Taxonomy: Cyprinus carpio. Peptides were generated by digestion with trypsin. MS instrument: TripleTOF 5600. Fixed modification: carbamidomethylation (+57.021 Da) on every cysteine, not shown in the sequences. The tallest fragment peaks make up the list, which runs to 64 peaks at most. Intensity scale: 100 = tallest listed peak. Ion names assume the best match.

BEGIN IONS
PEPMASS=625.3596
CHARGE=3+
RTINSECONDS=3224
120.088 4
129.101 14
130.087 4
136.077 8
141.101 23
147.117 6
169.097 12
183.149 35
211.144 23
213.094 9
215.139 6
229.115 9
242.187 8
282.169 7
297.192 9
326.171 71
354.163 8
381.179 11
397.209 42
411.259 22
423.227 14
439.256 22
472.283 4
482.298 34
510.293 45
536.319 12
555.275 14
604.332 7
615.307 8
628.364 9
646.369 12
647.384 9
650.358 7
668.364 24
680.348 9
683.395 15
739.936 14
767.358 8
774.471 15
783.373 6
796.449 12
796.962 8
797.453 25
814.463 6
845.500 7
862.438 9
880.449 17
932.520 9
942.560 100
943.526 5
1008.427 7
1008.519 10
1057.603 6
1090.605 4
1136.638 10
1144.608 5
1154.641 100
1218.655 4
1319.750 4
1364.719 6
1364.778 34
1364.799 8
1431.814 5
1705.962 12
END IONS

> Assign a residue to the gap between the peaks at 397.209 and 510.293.
It works out to 113.084, which fits leucine or isoleucine (L/I) (residue mass 113.084).

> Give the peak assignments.
y5+ = 646.369, y6+ +K = 774.471, y7+ +A = 845.500, y8+ +P = 942.560, y9+ +D = 1057.603, y10+ +P = 1154.641, y12+ +PI = 1364.778, y15+ +LDI = 1705.962, b2+ +AP = 169.097, b4+ +LD = 397.209, b5+ +I = 510.293, b9+ = 932.520, y1-H2O+ = 129.101, y1-NH3+ = 130.087, y5-H2O+ = 628.364, y10-H2O+ = 1136.638, a2+ = 141.101, a5+ = 482.298, internal-PL-CO = 183.149, internal-PL = 211.144, internal-LK = 242.187, internal-PAK = 297.192, internal-PLD = 326.171, internal-PDPA = 381.179, internal-PIPD = 423.227, internal-PLDI = 439.256, internal-PAKEE = 555.275, internal-PAKEEL = 668.364

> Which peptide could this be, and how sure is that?
APLDIPIPDPAKEELKK
Est. probability: 0.99

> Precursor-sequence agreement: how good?
Calculation gives m/z 625.3593, hence an error of +0.5 ppm.

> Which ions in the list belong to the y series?
y5, y6, y7, y8, y9, y10, y12 and y15.